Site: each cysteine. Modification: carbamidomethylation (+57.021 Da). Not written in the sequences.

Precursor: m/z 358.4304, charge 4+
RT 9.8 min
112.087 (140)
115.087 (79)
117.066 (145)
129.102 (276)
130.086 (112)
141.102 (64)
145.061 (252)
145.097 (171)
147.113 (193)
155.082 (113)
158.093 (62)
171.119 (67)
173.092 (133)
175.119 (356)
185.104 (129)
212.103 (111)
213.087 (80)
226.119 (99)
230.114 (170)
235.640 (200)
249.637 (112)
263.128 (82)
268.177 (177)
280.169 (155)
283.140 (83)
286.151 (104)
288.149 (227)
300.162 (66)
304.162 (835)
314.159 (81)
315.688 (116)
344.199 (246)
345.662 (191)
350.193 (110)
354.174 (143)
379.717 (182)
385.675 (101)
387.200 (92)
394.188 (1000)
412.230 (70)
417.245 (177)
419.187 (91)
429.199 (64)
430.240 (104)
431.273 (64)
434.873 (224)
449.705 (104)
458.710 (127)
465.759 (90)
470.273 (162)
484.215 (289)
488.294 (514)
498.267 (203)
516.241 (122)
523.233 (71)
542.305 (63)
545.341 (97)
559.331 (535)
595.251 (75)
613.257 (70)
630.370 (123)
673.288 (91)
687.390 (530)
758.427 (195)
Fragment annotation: imm(R-NH3) 112.09 | y1-NH3 158.09 | y1 175.12 | b4-NH3++ 249.64 | y6+++ 263.13 | b2-NH3 268.18 | y2-H2O 286.15 | y4++ 288.15 | y2 304.16 | b5-NH3++ 314.16 | y5++ 345.66 | precursor-NH3++++ 354.17 | y6-NH3++ 385.68 | int. RTE 387.20 | y6++ 394.19 | y3 419.19 | y10+++ 434.87 | y7-H2O++ 449.71 | y7++ 458.71 | int. PDRD 484.22 | b4-NH3 498.27 | int. RTEE 516.24 | y8++ 523.23 | int. PDRDE 613.26 | y5-NH3 673.29
Shortlist: {"KRTEEPDRDER": 0.99}
Molecular formula: C56H95N21O23; Monoisotopic mass: 1429.6910 Da; Protein: Luc7-like protein 3 (LUC7L3, O95232); Species: Homo sapiens; Measured neutral mass: 1429.692 Da; Residues whose order the peaks leave open: R2-T3

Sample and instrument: The sample was prepared from Homo sapiens. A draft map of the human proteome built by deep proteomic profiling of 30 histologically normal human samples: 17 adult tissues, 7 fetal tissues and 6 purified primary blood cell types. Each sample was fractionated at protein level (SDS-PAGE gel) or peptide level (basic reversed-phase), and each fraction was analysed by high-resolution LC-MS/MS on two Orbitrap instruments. The sample: clinical group: histologically normal; time: adult; material: retina; extract: SDS-PAGE gel protein fractionation; method: gel fractionation, LTQ Orbitrap Elite; fraction: 12. Proteins were cut into peptides with trypsin. The fragments were produced by HCD.